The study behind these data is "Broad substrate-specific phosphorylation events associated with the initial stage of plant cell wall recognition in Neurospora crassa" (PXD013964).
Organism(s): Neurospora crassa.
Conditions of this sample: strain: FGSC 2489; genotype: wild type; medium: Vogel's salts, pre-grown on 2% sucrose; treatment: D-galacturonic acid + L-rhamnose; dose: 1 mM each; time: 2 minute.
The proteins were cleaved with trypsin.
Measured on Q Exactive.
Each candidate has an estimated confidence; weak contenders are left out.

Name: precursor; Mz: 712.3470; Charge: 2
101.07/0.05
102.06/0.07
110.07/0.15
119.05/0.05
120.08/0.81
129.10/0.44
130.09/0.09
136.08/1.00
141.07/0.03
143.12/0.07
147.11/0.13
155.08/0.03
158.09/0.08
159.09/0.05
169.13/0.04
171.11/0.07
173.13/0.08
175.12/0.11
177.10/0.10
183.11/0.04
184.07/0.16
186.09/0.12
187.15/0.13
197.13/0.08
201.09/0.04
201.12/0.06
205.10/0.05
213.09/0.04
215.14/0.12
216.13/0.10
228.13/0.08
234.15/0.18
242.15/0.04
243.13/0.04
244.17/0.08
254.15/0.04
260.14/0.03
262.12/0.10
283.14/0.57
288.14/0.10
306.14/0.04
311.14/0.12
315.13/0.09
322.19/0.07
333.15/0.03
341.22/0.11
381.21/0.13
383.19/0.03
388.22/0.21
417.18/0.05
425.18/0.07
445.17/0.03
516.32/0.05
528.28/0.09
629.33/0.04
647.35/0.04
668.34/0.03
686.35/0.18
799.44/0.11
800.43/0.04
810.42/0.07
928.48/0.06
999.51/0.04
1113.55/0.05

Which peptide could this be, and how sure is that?
YFNAEIGTFFSK (confidence 99%)

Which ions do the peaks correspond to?
- imm(E), 102.06
- imm(F), 120.08
- y1-H2O+, 129.10
- y1-NH3+, 130.09
- imm(Y), 136.08
- int. IG-CO, 143.12
- y1+, 147.11
- int. NA-CO, 158.09
- int. IG, 171.11
- int. NA, 186.09
- int. AE, 201.09
- int. EI-CO, 215.14
- y2-H2O+, 216.13
- y2+, 234.15
- int. EI, 243.13
- int. FN, 262.12
- a2+, 283.14
- int. GTF-H2O, 288.14
- int. GTF, 306.14
- b2+, 311.14
- int. NAE, 315.13
- int. FNA, 333.15
- y3+, 381.21
- b3+, 425.18
- y4+, 528.28
- y5+, 629.33
- y6-H2O+, 668.34
- y6+, 686.35
- y7+, 799.44
- y8+, 928.48
- y9+, 999.51
- y10+, 1113.55

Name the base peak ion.
m/z 136.08 is imm(Y): the immonium ion of tyrosine.

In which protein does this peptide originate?
Alanine--tRNA ligase (ALA1, Q7SHP9), residues 485 to 496.

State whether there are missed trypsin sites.
No.